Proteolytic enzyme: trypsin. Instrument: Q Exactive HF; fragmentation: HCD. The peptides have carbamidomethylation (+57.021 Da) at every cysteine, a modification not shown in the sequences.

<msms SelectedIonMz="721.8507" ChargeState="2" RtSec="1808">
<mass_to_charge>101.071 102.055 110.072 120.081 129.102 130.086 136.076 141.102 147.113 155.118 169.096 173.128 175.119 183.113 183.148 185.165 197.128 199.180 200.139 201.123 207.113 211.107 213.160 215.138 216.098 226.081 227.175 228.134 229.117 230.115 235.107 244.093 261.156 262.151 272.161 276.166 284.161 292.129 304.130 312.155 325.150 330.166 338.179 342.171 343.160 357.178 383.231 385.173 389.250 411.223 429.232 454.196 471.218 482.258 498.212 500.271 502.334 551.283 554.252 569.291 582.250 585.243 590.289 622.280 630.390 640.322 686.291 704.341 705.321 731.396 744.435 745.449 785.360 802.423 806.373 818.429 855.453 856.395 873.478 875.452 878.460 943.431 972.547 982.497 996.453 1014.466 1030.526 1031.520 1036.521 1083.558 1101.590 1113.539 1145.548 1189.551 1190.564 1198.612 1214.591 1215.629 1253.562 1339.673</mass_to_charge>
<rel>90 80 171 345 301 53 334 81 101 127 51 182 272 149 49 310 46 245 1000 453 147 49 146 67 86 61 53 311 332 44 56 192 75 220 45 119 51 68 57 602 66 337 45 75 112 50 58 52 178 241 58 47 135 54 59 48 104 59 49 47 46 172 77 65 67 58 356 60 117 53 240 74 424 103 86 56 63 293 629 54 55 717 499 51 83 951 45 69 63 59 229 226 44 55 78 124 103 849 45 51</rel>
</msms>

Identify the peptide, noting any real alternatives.
DLTVASAVTSCYR, probability 99%

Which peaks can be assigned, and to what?
175.119: y1; 338.179: y2; 498.212: y3; 585.243: y4; 686.291: y5; 785.360: y6; 856.395: y7; 943.431: y8; 1014.466: y9; 1113.539: y10; 1214.591: y11; 229.117: b2; 330.166: b3; 429.232: b4; 500.271: b5; 996.453: y9-H2O; 211.107: b2-H2O; 312.155: b3-H2O; 411.223: b4-H2O; 482.258: b5-H2O; 569.291: b6-H2O; 640.322: b7-H2O; 201.123: a2; 230.115: int(ASA); 272.161: int(TVA); 136.076: imm Y
Probable second peptide in the scan: NINEVENQILTR (2+), giving 228.134: b2; 276.166: y2; 389.250: y3; 471.218: b4; 502.334: y4; 630.390: y5; 744.435: y6; 873.478: y7; 972.547: y8; 1101.590: y9; 1215.629: y10